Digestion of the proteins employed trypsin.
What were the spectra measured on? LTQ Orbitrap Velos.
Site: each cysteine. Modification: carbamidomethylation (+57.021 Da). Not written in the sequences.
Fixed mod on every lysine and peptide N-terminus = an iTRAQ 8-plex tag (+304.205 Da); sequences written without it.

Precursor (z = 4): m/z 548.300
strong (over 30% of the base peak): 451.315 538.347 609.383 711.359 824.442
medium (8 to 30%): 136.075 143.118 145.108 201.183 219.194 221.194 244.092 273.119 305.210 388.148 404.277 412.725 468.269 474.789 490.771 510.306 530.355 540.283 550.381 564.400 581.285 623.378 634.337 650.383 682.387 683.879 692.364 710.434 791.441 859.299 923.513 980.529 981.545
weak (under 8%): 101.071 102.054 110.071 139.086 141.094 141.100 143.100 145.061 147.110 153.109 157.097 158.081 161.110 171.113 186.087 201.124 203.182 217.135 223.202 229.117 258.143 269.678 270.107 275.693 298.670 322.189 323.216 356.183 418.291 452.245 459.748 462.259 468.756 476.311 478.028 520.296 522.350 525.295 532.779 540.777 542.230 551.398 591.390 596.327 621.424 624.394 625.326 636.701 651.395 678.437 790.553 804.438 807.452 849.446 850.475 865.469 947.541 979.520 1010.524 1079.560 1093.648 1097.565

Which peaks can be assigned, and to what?
y1 +K = 451.315; y2 +S = 538.347; y2(2+) = 269.678; y3 +A = 609.383; y4 +T = 710.434; y7 +GQD = 1010.524; y8 +S = 1097.565; y10(2+) +GI = 634.337; y11(2+) +V = 683.879; b1 +Y = 468.269; b2 +G = 525.295; b3 +A = 596.327; b4 +D = 711.359; b5 +L = 824.442; b6 +V = 923.513; b7 +G = 980.529; y5-H2O = 807.452; y6-NH3(2+) = 468.756; y8-H2O = 1079.560; y8-H2O(2+) = 540.283; y8-NH3(2+) = 540.777; y10-H2O(2+) = 625.326; internal-GI-CO = 143.118; internal-SG = 145.061; internal-VG = 157.097; internal-GI = 171.113; internal-GQ = 186.087; internal-IS = 201.124; internal-DL = 229.117; internal-QD = 244.092; internal-GIS = 258.143; internal-SGQ = 273.119; immonium Q = 101.071; immonium Y = 136.075; cleaved tag = 305.210

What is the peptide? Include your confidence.
YGADLVGISGQDTASK (confident)

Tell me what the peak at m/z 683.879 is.
What appears at m/z 683.879 is y11(2+), namely the last 11 residues (VGISGQDTASK), charge 2+.

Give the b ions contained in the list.
b1, b2, b3, b4, b5, b6 and b7.

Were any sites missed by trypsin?
It has none.